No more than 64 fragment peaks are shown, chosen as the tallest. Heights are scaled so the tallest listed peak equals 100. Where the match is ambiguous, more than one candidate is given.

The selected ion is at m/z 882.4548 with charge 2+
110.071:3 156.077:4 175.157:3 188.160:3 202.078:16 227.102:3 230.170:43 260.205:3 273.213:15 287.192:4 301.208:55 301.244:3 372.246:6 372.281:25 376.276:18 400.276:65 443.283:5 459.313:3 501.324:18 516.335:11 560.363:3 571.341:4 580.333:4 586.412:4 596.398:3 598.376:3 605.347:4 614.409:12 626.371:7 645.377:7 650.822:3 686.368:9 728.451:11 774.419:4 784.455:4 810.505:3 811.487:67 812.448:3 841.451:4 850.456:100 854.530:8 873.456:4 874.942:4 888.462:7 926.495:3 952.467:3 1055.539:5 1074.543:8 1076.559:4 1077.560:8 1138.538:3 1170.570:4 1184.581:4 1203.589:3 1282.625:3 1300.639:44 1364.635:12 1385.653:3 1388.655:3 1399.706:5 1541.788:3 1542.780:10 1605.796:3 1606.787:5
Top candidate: (tmt)-AVPEWNEEGM(ox)K(tmt)
Reliability: 99%
Calculated monoisotopic mass: 1762.8966 Da
Mass error: -0.9 ppm
Explained intensity: 65%
Bond coverage: 8 of 10
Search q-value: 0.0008
Neutral mass: 1762.895 Da
Order taken from the database: P3-E4, G9-M10
Ions assigned: 850.456 [parent-CH4SO++]; 400.276 [b2]; 301.208 [b1]; 1300.639 [y9-CH4SO]; 230.170 [cleaved tag]; 372.281 [a2]; 376.276 [y1]; 273.213 [a1]; 1364.635 [y9]; 516.335 [y3-CH4SO]; 1074.543 [y7-CH4SO]; 626.371 [b4]; 645.377 [y4-CH4SO]; 888.462 [y6-CH4SO]; 1399.706 [y10-CH4SO]; 1055.539 [b7]; 774.419 [y5-CH4SO]; 580.333 [y3]; 1184.581 [b8]; 784.455 [a5]; 873.456 [parent-H2O++]; 459.313 [y2-CH4SO]; 1138.538 [y7]; 952.467 [y6]; 812.448 [b5]; 1203.589 [y8-CH4SO]; 598.376 [a4]; 926.495 [b6]

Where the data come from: The sample comes from Chryseobacterium sp. P567. Experimental condition: strain: WX1; material: cells; time: 24 h; medium: doxycycline degradation medium. The proteins underwent trypsin digestion. How were the spectra acquired? On Orbitrap Exploris 480, using HCD.